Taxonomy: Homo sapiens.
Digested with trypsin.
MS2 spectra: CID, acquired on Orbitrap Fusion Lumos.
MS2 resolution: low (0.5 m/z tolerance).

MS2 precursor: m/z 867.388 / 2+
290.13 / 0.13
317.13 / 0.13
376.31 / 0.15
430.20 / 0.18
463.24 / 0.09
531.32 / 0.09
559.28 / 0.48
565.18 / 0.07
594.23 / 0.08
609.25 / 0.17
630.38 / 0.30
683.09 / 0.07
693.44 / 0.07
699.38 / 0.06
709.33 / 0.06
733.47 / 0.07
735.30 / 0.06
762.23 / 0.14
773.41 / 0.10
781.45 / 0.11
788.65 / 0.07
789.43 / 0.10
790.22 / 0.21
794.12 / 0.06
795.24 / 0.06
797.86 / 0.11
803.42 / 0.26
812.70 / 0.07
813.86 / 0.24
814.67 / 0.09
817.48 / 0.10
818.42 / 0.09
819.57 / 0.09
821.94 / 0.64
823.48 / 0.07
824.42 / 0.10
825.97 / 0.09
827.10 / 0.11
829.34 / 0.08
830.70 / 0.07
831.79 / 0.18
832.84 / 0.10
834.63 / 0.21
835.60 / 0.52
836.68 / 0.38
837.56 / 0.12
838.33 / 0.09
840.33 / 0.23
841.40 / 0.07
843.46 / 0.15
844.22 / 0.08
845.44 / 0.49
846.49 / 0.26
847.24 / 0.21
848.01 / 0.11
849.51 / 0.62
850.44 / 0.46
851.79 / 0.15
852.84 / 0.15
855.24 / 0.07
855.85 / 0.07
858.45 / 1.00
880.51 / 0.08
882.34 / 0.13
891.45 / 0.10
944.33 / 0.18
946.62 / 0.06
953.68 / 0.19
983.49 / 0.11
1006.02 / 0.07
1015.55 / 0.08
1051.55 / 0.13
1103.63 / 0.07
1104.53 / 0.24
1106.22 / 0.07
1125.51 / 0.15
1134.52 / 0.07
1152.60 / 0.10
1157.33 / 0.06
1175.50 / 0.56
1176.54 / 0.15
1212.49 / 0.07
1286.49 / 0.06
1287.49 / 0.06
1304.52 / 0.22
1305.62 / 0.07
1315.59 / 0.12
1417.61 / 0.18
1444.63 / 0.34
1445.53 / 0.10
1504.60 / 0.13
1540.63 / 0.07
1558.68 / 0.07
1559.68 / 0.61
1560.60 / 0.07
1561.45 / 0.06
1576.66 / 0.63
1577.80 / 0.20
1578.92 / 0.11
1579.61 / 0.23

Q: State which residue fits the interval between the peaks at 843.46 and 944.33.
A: Gap: 100.87 | Match: threonine (T) | Residue mass: 101.05

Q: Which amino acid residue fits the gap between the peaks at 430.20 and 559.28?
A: The distance between the peaks is 129.08, which fits the residue mass of glutamate (E), 129.04.

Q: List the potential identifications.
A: [TMT6plex]-SLEAC[Carbamidomethyl]TC[Carbamidomethyl]TYEDR, probability 0.99

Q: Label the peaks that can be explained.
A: 858.45 precursor-H2O 2+; 1559.68 b11; 1175.50 y9; 559.28 b3; 1444.63 b10; 630.38 b4; 1104.53 y8; 1304.52 y10; 430.20 b2; 944.33 y7; 1417.61 y11; 1176.54 y9 isotope; 843.46 y6; 317.13 b1; 290.13 y2; 1051.55 b7; 1315.59 b9; 891.45 b6; 1445.53 b10 isotope; 1152.60 b8; 531.32 a3; 565.18 y4-NH3; 1134.52 b8-H2O; 1305.62 y10 isotope; 1560.60 b11 isotope; 1286.49 y10-H2O; 709.33 y11 2+